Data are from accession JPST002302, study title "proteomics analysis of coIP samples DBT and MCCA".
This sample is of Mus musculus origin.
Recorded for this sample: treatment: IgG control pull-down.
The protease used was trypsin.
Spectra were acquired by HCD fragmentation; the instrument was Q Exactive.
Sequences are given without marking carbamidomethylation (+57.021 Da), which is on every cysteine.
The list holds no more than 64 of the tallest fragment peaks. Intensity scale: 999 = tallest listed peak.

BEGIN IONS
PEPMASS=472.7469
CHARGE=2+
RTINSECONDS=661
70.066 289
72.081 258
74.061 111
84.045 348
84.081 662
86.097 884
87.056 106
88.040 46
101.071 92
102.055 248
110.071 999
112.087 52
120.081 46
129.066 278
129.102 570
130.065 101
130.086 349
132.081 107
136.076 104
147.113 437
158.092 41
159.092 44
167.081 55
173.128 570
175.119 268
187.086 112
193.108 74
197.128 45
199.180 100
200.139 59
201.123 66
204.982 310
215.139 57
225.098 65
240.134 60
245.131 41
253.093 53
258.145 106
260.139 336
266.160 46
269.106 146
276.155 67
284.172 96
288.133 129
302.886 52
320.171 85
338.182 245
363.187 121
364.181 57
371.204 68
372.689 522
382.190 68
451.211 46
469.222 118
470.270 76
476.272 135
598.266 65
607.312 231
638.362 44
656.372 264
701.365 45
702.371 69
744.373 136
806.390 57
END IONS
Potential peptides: {"SLHMLSEK": 0.99}
Modifications: none; Formula: C40H69N11O13S; Monoisotopic mass: 943.4797 Da; Mass error: -0.5 ppm; Share of listed intensity explained: 62%; Bond coverage: 6 of 7; Protein: Nebulette (Nebl, B7ZCI2); Position in protein: 865-872; Precursor neutral mass: 943.479 Da; Residues the ladder does not order: S1-L2
Peaks accounted for: imm. E-H2O 84.045 | imm. K-NH3 84.081 | imm. L/I 86.097 | imm. E 102.055 | imm. H 110.071 | y1-H2O 129.102 | y1-NH3 130.086 | y1 147.113 | a2 173.128 | b2 201.123 | internal ML 245.131 | y2-H2O 258.145 | internal HM 269.106 | y2 276.155 | b3-H2O 320.171 | b3 338.182 | y3 363.187 | y6++ 372.689 | internal LHM 382.190 | b4-H2O 451.211 | b4 469.222 | y4 476.272 | y5 607.312 | y6 744.373